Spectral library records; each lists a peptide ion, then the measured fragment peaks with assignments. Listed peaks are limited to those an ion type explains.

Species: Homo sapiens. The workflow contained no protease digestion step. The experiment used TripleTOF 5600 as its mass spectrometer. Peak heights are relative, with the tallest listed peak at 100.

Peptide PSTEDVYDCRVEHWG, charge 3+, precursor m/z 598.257
110.070	15	immonium H
157.096	16	a2
185.099	18	b2
262.115	33	y2
346.126	22	int. TED
399.178	18	y3
415.173	22	b4
433.166	27	int. STED
530.224	24	b5
592.254	24	parent-H2O^3+
766.340	100	b13^2+
792.359	15	b7
804.866	53	y13^2+
848.362	54	y14^2+
886.420	16	y7
907.376	44	b8
1001.395	29	y8
1164.500	85	y9
1246.534	19	y10-NH3
1394.615	26	b12
1507.682	25	y12
Certainty: confident, 99%

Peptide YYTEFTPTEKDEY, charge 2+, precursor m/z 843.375
136.073	37	immonium Y
299.137	75	a2
327.130	29	b2
410.178	21	b3-H2O
428.173	16	b3
456.247	16	int. PTEK
539.215	11	b4-H2O
554.264	11	y4
700.325	17	int. PTEKDE
766.320	10	y6-H2O
787.337	13	b6-H2O
863.390	13	y7-H2O
881.398	100	y7
982.450	62	y8
1111.511	18	y9-H2O
1129.503	38	y9
1240.509	12	y10-H2O
1258.572	12	y10
1341.635	10	y11-H2O
1359.592	26	y11
1375.616	13	b11
Certainty: confident, 99%

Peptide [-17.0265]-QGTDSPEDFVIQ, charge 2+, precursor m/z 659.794
130.054	26	y1-NH3
203.068	18	int. DS
217.083	14	int. TD
227.104	37	int. PE
260.165	57	y2
342.133	89	int. PED
367.114	24	b4-H2O
454.159	42	b5-H2O
472.169	100	b5
489.202	59	int. PEDF
588.266	50	int. PEDFV
698.254	18	b7
795.279	18	b8-H2O
847.430	69	y7
934.461	32	y8
942.365	39	b9-H2O
960.375	92	b9
1059.419	82	b10
1154.490	14	b11-H2O
1172.506	28	b11
Certainty: confident, 99%